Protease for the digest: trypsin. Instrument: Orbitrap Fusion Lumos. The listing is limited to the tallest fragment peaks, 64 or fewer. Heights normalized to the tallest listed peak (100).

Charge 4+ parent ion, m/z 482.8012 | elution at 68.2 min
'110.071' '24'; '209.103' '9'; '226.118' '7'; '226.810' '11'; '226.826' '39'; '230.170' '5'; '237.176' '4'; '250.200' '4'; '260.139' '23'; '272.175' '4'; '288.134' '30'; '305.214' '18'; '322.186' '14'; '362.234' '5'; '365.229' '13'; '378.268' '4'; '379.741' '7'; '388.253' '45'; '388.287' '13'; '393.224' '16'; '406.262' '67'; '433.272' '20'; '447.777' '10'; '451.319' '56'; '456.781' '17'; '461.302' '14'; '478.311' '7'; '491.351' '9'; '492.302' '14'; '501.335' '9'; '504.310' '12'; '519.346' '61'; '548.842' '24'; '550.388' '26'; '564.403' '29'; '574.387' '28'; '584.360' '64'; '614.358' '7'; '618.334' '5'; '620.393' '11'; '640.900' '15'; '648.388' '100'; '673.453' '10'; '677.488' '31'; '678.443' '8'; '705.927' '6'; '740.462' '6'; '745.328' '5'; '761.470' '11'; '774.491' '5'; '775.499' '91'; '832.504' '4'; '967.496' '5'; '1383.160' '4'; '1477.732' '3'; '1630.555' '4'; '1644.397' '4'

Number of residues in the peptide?
The peptide is 12 residues long.

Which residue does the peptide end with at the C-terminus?
Lysine [K].

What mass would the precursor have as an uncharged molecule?
Mass (neutral) 1927.176 Da, computed as (m/z − 1.00728) × 4.

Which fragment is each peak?
y1 +K[TMTpro]	451.319
y2 +V	550.388
y3 +Q	678.443
y4 +P	775.499
y4++	388.253
y5++ +H	456.781
y6++ +A	492.302
y7++ +L	548.842
y8++ +A	584.360
y9++ +I	640.900
b1 +[TMTpro]-T	406.262
b2 +I	519.346
b3 +E	648.388
b4 +I	761.470
b5 +A	832.504
y4-NH3++	379.741
b2-H2O	501.335
a1	378.268
a2	491.351
a3	620.393
internal AH	209.103
internal PQ	226.118
internal LAH	322.186
internal ALAH	393.224
immonium H	110.071
whole tag	305.214

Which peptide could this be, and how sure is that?
[TMTpro]-TIEIALAHPQVK[TMTpro] [near certain]

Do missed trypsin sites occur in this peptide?
Missed sites: 0.

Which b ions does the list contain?
b1, b2, b3, b4 and b5.

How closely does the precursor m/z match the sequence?
Since the calculated m/z is 482.8011, the error works out to +0.3 ppm.